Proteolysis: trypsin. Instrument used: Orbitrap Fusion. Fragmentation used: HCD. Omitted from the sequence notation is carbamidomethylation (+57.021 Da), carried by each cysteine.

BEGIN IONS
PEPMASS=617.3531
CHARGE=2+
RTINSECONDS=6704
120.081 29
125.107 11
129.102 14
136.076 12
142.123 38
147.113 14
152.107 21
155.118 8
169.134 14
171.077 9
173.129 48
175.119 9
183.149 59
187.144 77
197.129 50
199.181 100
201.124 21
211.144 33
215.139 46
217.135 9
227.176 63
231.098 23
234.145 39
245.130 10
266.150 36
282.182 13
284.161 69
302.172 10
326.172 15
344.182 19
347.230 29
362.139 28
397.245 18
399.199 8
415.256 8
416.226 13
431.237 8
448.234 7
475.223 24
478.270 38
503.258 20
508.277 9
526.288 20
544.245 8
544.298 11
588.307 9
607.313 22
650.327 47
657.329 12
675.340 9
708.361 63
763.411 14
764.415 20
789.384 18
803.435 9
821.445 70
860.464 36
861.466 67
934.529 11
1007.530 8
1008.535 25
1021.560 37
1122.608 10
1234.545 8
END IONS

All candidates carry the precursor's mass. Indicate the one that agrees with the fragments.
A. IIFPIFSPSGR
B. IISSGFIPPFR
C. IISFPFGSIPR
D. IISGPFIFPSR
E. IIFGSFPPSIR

Pick A, IIFPIFSPSGR.

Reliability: 99%
Peak identities:
| m/z | ion |
|---|---|
| 175.119 | y1 |
| 416.226 | y4 |
| 503.258 | y5 |
| 650.327 | y6 |
| 763.411 | y7 |
| 860.464 | y8 |
| 1007.530 | y9 |
| 227.176 | b2 |
| 399.199 | y4-NH3 |
| 199.181 | a2 |
| 120.081 | F immonium |
Looks chimeric with: LTSILTEMLSK, charge 2, m/z 618.35; its peaks: y1 147.113, b2 215.139, y2 234.145, b3 302.172, y3 347.230, b4 415.256, y4 478.270, y5 607.313, y6 708.361, y7 821.445, y8 934.529, y9 1021.560, y10 1122.608